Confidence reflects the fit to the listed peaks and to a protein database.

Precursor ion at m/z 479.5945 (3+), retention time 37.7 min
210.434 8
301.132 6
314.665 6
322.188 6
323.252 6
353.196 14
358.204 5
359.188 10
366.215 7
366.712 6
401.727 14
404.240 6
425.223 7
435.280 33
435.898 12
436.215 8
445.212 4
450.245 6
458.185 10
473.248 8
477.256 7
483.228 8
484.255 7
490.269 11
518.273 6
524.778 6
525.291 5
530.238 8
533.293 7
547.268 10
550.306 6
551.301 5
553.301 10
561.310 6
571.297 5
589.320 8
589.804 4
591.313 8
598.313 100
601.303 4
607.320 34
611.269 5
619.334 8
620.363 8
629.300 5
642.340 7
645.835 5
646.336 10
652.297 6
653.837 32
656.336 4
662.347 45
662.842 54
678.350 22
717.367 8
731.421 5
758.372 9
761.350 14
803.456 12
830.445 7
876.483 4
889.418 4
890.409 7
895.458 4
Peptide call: LQFRDVAGDIFR
Probability correct: 0.99
Calculated monoisotopic mass: 1435.7572 Da; Precursor mass error: +3.1 ppm; Intensity explained: 43%; Bonds covered: 8 of 11; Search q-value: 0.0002; Residues the ladder does not order: R4-V6, F11-R12
Ion assignments:
mz,ion
322.188,y2
435.280,y3
550.306,y4
607.320,y5
678.350,y6
524.778,y9²⁺
598.313,y10²⁺
662.347,y11²⁺
830.445,b7
589.320,y5-H2O
589.804,y10-NH3²⁺
653.837,y11-NH3²⁺
642.340,b5-H2O
518.273,int(FRDV)

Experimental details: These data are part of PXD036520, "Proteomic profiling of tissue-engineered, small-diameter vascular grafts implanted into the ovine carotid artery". Sample species: Ovis aries. The proteins underwent trypsin digestion. What were the spectra measured on? timsTOF Pro.